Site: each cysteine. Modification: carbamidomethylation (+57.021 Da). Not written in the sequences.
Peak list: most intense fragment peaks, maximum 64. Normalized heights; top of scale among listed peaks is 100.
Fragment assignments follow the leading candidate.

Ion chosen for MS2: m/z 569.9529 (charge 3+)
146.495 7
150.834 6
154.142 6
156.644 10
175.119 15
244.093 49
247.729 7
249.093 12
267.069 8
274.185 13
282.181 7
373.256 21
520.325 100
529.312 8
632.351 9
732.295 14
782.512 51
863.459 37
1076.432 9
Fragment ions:
y1	175.119
y2	274.185
y3	373.256
y4	520.325
b6	732.295
y7	863.459
Ranked matches:
1. DEKEETIDDLFVVR: 0.90
Mass error: +0.3 ppm
Share of listed intensity explained: 51%
Cleavages seen: 6 of 13
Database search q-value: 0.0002
Taxon: Caenorhabditis elegans
Precursor neutral mass: 1706.837 Da
Order not shown by the fragments: D1-T6, D8-L10

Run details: Source organism: Caenorhabditis elegans. Experimental condition: material: whole worm lysate, RNA bait pulldown; time: gravid adult; medium: NGM plates with E. coli HB101. The protease used was trypsin. The mass spectrometer used for acquisition was Q Exactive. Note that fragments of known charge are reported as if singly charged.